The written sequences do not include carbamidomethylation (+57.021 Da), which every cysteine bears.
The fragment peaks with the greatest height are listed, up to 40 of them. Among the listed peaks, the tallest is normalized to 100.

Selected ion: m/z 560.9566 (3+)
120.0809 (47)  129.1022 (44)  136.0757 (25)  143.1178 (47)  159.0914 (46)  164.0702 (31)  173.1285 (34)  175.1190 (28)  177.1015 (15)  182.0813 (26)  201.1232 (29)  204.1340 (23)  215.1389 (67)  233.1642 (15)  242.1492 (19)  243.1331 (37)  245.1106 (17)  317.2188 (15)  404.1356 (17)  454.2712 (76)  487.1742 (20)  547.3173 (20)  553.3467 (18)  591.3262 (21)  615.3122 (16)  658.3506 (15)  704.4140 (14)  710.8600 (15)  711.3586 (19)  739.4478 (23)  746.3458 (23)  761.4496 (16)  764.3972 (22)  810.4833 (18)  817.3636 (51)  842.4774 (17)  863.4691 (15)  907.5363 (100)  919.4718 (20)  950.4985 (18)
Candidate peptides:
1. LEQCGWPASVHVIGK - 0.99
Modifications: only the fixed ones | Elemental formula: C75H117N21O21S | Monoisotopic mass: 1679.8454 Da | Mass error: +1.6 ppm | Cleavages seen: 8 of 14 | Residues the ladder does not order: L1-E2, Q3-G5, S9-V10, H11-V12, G14-K15
Fragment matches: y9 907.5363 | y9(2+) 454.2712 | a2 215.1389 | imm. W 159.0914 | y1-18 129.1022 | b2 243.1331 | y2 204.1340 | y7 739.4478 | int PASVHV 591.3262 | y10(2+) 547.3173 | y13-17(2+) 711.3586 | y8 810.4833 | y5 553.3467 | int CGW 404.1356 | y13-18(2+) 710.8600 | y3 317.2188

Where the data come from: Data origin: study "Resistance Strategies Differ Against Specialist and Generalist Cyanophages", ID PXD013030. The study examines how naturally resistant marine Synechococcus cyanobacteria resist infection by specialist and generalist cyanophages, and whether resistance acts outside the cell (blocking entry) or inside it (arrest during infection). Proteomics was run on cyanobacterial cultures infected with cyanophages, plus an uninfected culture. Proteins were subjected to digestion with trypsin. Acquisition details: instrument Q Exactive, fragmentation HCD.